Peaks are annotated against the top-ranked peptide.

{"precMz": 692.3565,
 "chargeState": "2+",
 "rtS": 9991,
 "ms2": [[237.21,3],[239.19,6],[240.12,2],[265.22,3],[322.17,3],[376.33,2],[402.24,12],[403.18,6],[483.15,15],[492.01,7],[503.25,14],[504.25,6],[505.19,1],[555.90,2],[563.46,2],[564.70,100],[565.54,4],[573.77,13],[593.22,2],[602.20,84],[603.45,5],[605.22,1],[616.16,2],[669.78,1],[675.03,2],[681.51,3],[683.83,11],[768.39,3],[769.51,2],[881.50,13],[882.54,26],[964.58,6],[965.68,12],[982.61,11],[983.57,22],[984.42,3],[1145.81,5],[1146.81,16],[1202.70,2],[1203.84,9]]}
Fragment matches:
mz,ion
503.25,y4
881.50,b5
402.24,y3
982.61,b6
964.58,b6-H2O
504.25,y4 iso1
239.19,y2
1145.81,b7
768.39,b4
1202.70,b8
Call: [TMT6plex]-FLDYITYGY [90%]
Formula: C66[13C]4H95N10[15N]O18
Monoisotopic mass: 1382.6961 Da
Precursor error: +1.7 ppm
Matched intensity: 18%
From protein: V-type proton ATPase subunit (PAPYR_3653, A0ABQ8UM46)
Organism: Paratrimastix pyriformis
Precursor neutral mass: 1382.698 Da

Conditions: Sample: Paratrimastix pyriformis. Conditions of this sample: material: cells; tmt channels: differential centrifugation subcellular fractions (LOPIT). Peptides were produced with trypsin as the protease. The spectra come from Orbitrap Fusion, and fragmentation was by CID. The fragment scans are low resolution (about ±0.5 m/z).